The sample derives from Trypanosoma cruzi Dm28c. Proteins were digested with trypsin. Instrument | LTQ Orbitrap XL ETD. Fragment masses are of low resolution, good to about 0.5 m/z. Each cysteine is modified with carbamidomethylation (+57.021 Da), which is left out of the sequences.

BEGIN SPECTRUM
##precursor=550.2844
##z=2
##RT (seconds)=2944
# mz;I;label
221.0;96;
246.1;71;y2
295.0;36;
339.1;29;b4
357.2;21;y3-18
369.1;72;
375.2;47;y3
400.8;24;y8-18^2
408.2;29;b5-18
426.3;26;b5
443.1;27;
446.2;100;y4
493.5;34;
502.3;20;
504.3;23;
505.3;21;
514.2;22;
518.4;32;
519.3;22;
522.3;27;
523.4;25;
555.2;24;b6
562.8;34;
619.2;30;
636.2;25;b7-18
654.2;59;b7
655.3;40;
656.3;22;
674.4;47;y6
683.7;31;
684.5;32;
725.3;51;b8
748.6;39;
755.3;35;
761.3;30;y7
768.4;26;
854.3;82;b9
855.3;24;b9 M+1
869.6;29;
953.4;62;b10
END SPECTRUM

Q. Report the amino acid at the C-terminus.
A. Lysine, i.e. K.

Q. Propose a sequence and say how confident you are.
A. [-17.0265]-QGLGSEVAEVK, probability 99%